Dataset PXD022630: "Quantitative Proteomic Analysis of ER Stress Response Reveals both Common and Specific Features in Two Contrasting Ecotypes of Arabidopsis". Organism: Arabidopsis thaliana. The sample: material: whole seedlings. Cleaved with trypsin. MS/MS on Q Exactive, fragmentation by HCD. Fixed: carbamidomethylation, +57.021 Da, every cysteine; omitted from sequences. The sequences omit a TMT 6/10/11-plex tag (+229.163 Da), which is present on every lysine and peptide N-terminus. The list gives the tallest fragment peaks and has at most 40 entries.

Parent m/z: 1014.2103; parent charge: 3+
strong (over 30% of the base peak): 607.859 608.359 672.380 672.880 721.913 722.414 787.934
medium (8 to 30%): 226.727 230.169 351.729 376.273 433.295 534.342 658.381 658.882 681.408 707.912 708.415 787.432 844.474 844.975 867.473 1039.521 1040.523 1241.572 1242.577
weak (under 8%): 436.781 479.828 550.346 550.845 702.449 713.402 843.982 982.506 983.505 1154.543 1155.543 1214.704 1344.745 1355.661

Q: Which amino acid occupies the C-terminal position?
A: Residue: lysine (K).

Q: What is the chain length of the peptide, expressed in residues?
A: 22 residues in total.

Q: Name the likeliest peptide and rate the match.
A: KDLGINDEVMLLSDGN(deam)GEFTGK (0.90)

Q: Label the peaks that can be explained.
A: 672.880 -> b8++ isotope, 722.414 -> b9++ isotope, 672.380 -> b8++, 721.913 -> b9++, 608.359 -> b7++ isotope, 607.859 -> b7++, 867.473 -> y6, 230.169 -> cleaved tag, 433.295 -> y2, 787.432 -> b10++, 1242.577 -> y10 isotope, 1040.523 -> y8 isotope, 351.729 -> b2++, 1039.521 -> y8, 534.342 -> y3, 681.408 -> y4, 1241.572 -> y10, 844.975 -> b11++ 2nd isotope, 376.273 -> y1, 844.474 -> b11++ isotope, 702.449 -> b2, 1155.543 -> y9 isotope, 1154.543 -> y9, 436.781 -> b4++, 713.402 -> b9-NH3++, 982.506 -> y7, 843.982 -> b11++, 1214.704 -> b7, 550.845 -> b6++ isotope, 550.346 -> b6++

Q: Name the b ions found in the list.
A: b2, b4, b6, b7, b8, b9, b10 and b11.

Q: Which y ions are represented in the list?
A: y1, y2, y3, y4, y6, y7, y8, y9 and y10.

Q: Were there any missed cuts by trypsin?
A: 1, after K1.

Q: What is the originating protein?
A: Peroxiredoxin-2E, chloroplastic (PRXIIE, Q949U7), residues 160 to 181.